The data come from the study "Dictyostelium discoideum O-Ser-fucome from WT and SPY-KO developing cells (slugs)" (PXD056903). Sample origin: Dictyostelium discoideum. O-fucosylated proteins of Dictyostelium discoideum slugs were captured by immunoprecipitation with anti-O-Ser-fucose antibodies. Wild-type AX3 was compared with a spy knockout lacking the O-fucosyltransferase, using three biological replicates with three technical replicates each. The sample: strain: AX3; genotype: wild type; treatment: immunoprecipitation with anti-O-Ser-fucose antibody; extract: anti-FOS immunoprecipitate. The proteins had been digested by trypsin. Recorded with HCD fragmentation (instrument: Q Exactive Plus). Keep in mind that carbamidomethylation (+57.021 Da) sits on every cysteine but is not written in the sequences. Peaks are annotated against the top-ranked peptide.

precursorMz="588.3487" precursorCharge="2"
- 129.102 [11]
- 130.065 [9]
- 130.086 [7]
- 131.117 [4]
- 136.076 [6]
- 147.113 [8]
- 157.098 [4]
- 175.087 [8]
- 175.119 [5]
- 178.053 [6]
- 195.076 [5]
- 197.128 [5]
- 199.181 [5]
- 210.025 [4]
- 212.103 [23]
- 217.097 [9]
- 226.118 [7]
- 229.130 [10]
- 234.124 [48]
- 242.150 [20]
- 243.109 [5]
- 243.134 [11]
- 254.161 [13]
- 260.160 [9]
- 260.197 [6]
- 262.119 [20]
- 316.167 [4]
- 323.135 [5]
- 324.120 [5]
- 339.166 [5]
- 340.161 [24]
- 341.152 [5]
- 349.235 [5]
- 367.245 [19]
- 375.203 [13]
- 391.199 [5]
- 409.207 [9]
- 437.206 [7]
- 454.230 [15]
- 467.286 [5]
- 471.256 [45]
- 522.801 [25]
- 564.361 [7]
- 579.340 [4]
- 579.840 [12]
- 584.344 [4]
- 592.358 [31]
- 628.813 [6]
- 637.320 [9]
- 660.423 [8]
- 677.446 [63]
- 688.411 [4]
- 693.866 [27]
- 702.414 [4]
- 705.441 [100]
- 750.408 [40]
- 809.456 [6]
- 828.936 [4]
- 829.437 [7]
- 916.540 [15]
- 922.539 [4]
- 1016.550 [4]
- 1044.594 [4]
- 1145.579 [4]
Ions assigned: 242.150 y2-H2O | 243.134 y2-NH3 | 254.161 b2 | 260.160 y2 | 340.161 internal PNQ | 349.235 b3-H2O | 367.245 b3 | 454.230 y4-NH3 | 471.256 y4 | 522.801 b9++ | 564.361 a5 | 579.340 prec-H2O++ | 579.840 prec-NH3++ | 584.344 y5 | 592.358 b5 | 677.446 a6 | 688.411 b6-NH3 | 705.441 b6 | 809.456 y7 | 916.540 b8 | 922.539 y8 | 1044.594 b9
Leading candidate: RPLPQIPNQL, probability 0.99
Mass error: +0.5 ppm
Bonds covered: 6 of 9
Source protein: Pleckstrin domain-containing protein (gxcX, Q86HN1)
Protein positions: 1156-1165
Stretches of unproven order: R1-P2, P4-Q5, P7-N8